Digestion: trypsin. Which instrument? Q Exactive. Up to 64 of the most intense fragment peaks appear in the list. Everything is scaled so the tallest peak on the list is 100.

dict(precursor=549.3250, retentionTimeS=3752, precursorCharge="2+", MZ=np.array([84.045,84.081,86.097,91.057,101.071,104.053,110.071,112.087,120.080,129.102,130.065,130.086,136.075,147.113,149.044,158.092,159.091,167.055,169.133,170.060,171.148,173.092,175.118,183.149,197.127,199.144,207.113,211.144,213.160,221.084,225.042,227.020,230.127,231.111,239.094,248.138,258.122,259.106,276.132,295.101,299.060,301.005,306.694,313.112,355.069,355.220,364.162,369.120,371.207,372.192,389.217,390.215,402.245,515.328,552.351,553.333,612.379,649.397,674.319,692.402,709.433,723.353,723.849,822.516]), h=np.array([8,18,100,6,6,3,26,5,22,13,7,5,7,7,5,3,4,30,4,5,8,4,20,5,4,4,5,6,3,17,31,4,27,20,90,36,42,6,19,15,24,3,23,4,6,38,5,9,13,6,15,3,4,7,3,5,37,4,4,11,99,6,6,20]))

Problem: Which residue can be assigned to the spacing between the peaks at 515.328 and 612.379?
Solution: Delta = 97.051; match: proline (P) (residue mass 97.053).

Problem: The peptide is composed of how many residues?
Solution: Residues: 9.

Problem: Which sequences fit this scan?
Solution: QFLPPLINR
Match probability: 0.99
Alternatives: none in contention

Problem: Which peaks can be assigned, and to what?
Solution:
* 175.118 = y1
* 402.245 = y3
* 515.328 = y4
* 612.379 = y5
* 306.694 = y5(2+)
* 709.433 = y6
* 355.220 = y6(2+)
* 822.516 = y7
* 276.132 = b2
* 389.217 = b3
* 158.092 = y1-NH3
* 692.402 = y6-NH3
* 258.122 = b2-H2O
* 259.106 = b2-NH3
* 371.207 = b3-H2O
* 372.192 = b3-NH3
* 101.071 = a1
* 248.138 = a2
* 183.149 = int. LP-CO
* 211.144 = int. LP
* 84.045 = imm(Q-NH3)
* 86.097 = imm(L/I)
* 112.087 = imm(R-NH3)
* 120.080 = imm(F)

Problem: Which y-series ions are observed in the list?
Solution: y1, y3, y4, y5, y6 and y7.

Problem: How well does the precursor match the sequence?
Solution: Taking 549.3269 as the calculated m/z, the error equals -3.5 ppm.

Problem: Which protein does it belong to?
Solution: Gamma-glutamyl phosphate reductase (proA, A0A0K2GAX5), residues 283 to 291.

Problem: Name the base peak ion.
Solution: The peak at m/z 86.097 is assigned to imm(L/I), which represents the immonium ion of leucine or isoleucine.